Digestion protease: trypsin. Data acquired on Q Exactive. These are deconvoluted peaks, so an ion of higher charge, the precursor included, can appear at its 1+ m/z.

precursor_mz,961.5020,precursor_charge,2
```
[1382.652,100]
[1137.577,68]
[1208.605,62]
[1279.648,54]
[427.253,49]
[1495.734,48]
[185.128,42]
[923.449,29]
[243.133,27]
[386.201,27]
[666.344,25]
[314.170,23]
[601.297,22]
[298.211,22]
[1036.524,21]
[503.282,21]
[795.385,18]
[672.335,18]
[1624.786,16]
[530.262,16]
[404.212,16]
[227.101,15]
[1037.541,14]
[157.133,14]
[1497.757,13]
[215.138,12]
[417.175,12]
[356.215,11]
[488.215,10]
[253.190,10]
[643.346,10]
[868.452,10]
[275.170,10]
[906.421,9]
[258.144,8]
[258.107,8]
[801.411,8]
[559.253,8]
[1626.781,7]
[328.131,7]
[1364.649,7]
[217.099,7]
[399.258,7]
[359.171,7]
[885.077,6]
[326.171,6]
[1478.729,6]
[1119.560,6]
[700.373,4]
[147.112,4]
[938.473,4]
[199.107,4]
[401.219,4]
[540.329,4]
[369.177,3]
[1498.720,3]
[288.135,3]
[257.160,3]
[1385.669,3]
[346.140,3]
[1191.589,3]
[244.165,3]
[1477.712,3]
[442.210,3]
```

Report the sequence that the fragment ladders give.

Precursor m/z 961.5020 at 2+ works out to 1920.989 Da neutral mass.

y series, read from the C-terminus, starting from water plus a proton (19.018):
y1 147.112: +128.094 = K
y2 275.170: +128.058 = Q
y3 404.212: +129.042 = E
y4 503.282: +99.070 = V
y5 666.344: +163.062 = Y
y6 795.385: +129.041 = E
y7 923.449: +128.064 = Q
y8 1036.524: +113.075 = L/I
y9 1137.577: +101.053 = T
y10 1208.605: +71.028 = A
y11 1279.648: +71.043 = A
y12 1382.652: +103.004 = C
y13 1495.734: +113.082 = L/I
y14 1624.786: +129.052 = E
Intact peptide (MH+) less the final y ion: 297.21 = a gap (residues unknown)

b ladder (N-terminus first), start = proton (1.007):
b2 185.128: +184.121 = a gap that could be A + L/I
b3 298.211: +113.083 = L/I
b4 427.253: +129.042 = E
b6 643.346: +216.093 = a gap that could be C + L/I, or D + T, or E + S

Partial sequence: {184.121}LELCAATLQEYVEQK. L stands for leucine or isoleucine, which have the same mass.

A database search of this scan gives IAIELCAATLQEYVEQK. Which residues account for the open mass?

184.121 = IA (calculated 184.121)
The whole peptide comes to 1920.987 Da, against 1920.989 measured.

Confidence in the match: very strong
Marked peaks: 1382.652 -> y12, 1137.577 -> y9, 1208.605 -> y10, 1279.648 -> y11, 427.253 -> b4, 1495.734 -> y13, 185.128 -> b2, 923.449 -> y7, 243.133 -> int(IE), 386.201 -> y3-H2O, 666.344 -> y5, 314.170 -> int(AIE), 298.211 -> b3, 1036.524 -> y8, 503.282 -> y4, 795.385 -> y6, 1624.786 -> y14, 404.212 -> y3, 157.133 -> a2, 215.138 -> int(TL), 417.175 -> int(ELCA), 356.215 -> int(IEL), 643.346 -> b6, 868.452 -> b9-H2O, 275.170 -> y2, 906.421 -> y7-NH3, 258.144 -> y2-NH3, 258.107 -> int(QE), 328.131 -> int(ELC-H2O), 1364.649 -> y12-H2O, 217.099 -> int(LC), 399.258 -> a4, 359.171 -> int(LCAA), 1478.729 -> y13-NH3, 1119.560 -> y9-H2O, 147.112 -> y1, 288.135 -> int(LCA), 257.160 -> y2-H2O, 346.140 -> int(ELC), 1191.589 -> y10-NH3, 1477.712 -> y13-H2O